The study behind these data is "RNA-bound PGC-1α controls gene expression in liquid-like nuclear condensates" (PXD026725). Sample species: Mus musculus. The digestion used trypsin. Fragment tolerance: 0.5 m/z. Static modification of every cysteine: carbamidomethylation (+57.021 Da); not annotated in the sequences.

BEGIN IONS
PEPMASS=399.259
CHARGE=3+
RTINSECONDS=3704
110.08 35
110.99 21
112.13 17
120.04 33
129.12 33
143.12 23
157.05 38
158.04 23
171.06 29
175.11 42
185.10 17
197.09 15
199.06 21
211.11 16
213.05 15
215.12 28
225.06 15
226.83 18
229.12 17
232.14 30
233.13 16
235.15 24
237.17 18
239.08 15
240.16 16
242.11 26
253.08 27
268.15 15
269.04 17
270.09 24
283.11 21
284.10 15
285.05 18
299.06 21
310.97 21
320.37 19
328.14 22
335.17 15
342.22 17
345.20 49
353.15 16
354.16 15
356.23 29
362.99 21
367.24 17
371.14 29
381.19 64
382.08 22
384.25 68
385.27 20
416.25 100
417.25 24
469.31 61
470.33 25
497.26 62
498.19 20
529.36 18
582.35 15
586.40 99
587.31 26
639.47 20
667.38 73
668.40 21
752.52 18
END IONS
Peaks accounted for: 175.11 is y1 +R; 232.14 is y2 +G; 345.20 is y3 +L; 416.25 is y4 +A; 529.36 is y5 +L; 586.40 is y6 +G; 270.09 is b2 +IR; 384.25 is b3 +N; 497.26 is b4 +L; 667.38 is b6 +LG; 157.05 is y1-H2O; 215.12 is y2-NH3; 328.14 is y3-NH3; 367.24 is b3-NH3; 356.23 is a3; 385.27 is b3 13C; 417.25 is y4 13C; 498.19 is b4 13C; 587.31 is y6 13C; 668.40 is b6 13C
Candidate sequences: {"IRNLLGLALGR": "very high"}
Modified residues: none | Formula: C53H98N18O13 | Cleavages seen: 9 of 10 | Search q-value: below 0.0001 | Protein: Ribonuclease P protein subunit p25-like protein (Rpp25l, Q99JH1) | Observed mass: 1194.755 Da | Residues whose order the peaks leave open: I1-R2